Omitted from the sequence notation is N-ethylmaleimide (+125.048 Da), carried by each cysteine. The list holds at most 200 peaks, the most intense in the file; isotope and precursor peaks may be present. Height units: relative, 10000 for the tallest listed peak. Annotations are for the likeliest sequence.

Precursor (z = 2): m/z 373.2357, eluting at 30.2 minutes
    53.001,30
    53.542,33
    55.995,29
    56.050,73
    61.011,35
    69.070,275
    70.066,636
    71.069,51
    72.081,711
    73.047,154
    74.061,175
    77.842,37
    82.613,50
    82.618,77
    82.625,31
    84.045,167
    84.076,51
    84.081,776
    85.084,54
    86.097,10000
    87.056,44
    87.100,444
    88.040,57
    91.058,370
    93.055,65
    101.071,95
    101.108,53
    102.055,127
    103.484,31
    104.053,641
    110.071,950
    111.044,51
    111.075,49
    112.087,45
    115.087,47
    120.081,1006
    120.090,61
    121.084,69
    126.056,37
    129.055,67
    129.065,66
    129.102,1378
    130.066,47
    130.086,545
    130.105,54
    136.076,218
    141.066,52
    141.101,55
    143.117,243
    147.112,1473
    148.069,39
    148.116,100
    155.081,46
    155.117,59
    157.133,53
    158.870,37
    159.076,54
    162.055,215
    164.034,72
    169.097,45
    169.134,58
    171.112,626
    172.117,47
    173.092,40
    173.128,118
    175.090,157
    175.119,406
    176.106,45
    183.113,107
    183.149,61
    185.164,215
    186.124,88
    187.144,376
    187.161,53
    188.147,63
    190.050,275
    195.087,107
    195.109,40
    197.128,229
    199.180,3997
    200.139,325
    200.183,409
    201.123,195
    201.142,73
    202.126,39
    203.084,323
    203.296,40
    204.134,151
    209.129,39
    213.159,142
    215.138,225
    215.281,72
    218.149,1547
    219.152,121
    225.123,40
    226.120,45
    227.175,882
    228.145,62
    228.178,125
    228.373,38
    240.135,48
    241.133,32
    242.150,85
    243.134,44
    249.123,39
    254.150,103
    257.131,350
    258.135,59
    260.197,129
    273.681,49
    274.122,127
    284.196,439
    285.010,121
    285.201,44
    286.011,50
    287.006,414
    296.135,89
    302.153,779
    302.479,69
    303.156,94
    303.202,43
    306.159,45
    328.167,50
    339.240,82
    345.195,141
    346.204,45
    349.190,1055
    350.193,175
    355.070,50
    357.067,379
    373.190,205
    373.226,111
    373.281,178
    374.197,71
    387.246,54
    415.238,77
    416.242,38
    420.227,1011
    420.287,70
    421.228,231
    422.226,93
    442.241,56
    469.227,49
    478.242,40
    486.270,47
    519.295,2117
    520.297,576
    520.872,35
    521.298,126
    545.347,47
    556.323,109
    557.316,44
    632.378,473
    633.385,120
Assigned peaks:
m/z 147.112: y1
m/z 218.149: y2
m/z 349.190: y3
m/z 420.227: y4
m/z 519.295: y5
m/z 632.378: y6
m/z 227.175: b2
m/z 129.102: y1-H2O
m/z 130.086: y1-NH3
m/z 200.139: y2-H2O
m/z 201.123: y2-NH3
m/z 199.180: a2
m/z 143.117: int(VA-CO)
m/z 171.112: int(VA)
m/z 175.090: int(AM-CO)
m/z 185.164: int(IV-CO)
m/z 203.084: int(AM)
m/z 213.159: int(IV)
m/z 274.122: int(AMA)
m/z 284.196: int(IVA)
m/z 302.153: int(VAM)
m/z 373.190: int(VAMA)
m/z 415.238: int(IVAM)
m/z 72.081: imm. V
m/z 84.081: imm. K-NH3
m/z 86.097: imm. L/I
m/z 101.108: imm. K
m/z 104.053: imm. M
m/z 85.084: imm. K-NH3 isotope
m/z 87.100: imm. L/I isotope
m/z 130.105: y1-H2O isotope
m/z 148.116: y1 isotope
m/z 172.117: int(VA) isotope
m/z 200.183: a2 isotope
m/z 201.142: y2-H2O isotope
m/z 202.126: y2-NH3 isotope
m/z 219.152: y2 isotope
m/z 228.178: b2 isotope
m/z 285.201: int(IVA) isotope
m/z 303.156: int(VAM) isotope
m/z 350.193: y3 isotope
m/z 374.197: int(VAMA) isotope
m/z 416.242: int(IVAM) isotope
m/z 421.228: y4 isotope
m/z 520.297: y5 isotope
m/z 521.298: y5 2nd isotope
m/z 633.385: y6 isotope
Peptide matches:
#1 IIVAMAK - 99%
Mods: none; Precursor mass error: +0.1 ppm; Share of listed intensity explained: 73%; Protein: Enoyl-CoA hydratase, mitochondrial (Echs1, P14604); Position in protein: 235-241; Neutral mass: 744.457 Da; Residues whose order the peaks leave open: none

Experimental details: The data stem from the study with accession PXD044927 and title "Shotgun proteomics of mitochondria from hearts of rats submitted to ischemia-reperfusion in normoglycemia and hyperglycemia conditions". The origin of the sample is Rattus norvegicus. Experimental condition: material: cardiac mitochondria; treatment: ex vivo ischemia-reperfusion; medium: hyperglycemic Krebs-Henseleit buffer. The digest was prepared with trypsin. The mass spectrometer used for acquisition was Q Exactive HF.